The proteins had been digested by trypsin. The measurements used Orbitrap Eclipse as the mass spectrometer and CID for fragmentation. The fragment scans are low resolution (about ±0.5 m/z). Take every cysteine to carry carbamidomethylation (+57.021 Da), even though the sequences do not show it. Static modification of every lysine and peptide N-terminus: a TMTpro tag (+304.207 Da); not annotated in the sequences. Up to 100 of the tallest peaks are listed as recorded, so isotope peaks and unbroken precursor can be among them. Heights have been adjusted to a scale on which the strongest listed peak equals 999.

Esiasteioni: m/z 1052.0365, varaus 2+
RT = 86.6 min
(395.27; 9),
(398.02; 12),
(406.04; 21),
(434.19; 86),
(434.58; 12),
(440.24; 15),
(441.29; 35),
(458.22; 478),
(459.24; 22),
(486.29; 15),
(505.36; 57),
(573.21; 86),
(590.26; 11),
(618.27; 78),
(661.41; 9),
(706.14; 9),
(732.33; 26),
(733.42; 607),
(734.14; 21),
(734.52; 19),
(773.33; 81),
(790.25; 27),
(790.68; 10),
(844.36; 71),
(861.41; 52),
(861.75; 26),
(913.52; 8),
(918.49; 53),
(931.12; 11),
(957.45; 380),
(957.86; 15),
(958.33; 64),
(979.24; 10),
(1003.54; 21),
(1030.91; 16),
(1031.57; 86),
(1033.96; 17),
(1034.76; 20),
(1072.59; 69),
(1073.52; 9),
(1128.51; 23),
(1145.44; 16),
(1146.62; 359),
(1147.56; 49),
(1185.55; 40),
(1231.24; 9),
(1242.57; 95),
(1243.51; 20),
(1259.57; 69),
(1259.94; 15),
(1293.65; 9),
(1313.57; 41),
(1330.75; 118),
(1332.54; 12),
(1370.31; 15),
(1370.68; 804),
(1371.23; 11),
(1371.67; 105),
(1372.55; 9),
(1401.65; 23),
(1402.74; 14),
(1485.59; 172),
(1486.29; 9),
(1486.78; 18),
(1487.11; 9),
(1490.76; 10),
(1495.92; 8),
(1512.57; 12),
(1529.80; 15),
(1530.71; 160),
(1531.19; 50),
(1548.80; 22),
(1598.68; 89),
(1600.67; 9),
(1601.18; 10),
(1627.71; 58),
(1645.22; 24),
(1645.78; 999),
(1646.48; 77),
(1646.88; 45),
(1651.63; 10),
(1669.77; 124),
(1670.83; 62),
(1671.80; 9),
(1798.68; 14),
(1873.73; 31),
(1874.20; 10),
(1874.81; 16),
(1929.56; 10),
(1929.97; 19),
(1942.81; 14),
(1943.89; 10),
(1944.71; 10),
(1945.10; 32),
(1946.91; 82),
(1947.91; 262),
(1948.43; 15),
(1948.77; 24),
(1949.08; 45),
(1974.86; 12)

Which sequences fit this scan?
EALDGAGLDIAAEDPWR
P(correct): 0.99

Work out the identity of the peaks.
y3: 458.22
y4: 573.21
y6: 773.33
y7: 844.36
y8: 957.45
y9: 1072.59
y10: 1185.55
y11: 1242.57
y12: 1313.57
y13: 1370.68
y14: 1485.59
y15: 1598.68
y16: 1669.77
b1: 434.19
b2: 505.36
b3: 618.27
b4: 733.42
b5: 790.25
b6: 861.41
b7: 918.49
b8: 1031.57
b9: 1146.62
b10: 1259.57
b11: 1330.75
b12: 1401.65
b13: 1530.71
b14: 1645.78
y3-NH3: 441.29
b9-H2O: 1128.51
b14-H2O: 1627.71
a8: 1003.54
y3 13C: 459.24
y9 13C: 1073.52
b9 13C: 1147.56
y11 13C: 1243.51
b12 13C: 1402.74
y16 13C: 1670.83

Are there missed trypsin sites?
It has none.

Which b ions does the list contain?
b1, b2, b3, b4, b5, b6, b7, b8, b9, b10, b11, b12, b13 and b14.

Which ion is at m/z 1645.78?
m/z 1645.78 is assigned as b14, that is, the first 14 residues (EALDGAGLDIAAED), charge 1+.